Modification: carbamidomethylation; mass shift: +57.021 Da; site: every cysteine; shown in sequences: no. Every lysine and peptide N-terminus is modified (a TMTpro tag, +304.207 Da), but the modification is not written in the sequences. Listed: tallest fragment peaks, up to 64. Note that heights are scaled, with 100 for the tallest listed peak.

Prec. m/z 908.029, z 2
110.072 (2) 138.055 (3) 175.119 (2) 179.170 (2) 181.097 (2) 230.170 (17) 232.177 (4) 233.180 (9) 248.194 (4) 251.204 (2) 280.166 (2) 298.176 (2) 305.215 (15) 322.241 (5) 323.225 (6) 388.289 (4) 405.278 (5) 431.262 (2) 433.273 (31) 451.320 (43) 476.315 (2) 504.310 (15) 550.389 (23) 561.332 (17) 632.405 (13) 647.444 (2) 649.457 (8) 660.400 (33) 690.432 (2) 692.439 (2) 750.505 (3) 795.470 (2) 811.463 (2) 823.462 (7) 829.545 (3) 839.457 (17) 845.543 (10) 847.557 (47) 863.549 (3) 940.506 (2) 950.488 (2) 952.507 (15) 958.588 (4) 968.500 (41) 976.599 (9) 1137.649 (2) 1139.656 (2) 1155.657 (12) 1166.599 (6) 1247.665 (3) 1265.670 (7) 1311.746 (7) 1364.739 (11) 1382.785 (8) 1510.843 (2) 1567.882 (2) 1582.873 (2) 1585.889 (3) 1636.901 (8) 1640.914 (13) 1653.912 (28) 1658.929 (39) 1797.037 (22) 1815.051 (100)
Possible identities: unknown
Measured neutral mass: 1814.043 Da

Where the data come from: The sample is from Python bivittatus. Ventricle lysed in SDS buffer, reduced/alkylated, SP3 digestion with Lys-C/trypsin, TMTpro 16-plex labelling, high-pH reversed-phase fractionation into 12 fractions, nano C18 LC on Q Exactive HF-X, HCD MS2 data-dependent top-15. Sample conditions: material: heart ventricle tissue; mixed: pooled feeding timepoints (TMT multiplex). The peptides come from proteins digested with trypsin. Analysis was carried out on Q Exactive HF-X. These are deconvoluted peaks, so an ion of higher charge, the precursor included, can appear at its 1+ m/z.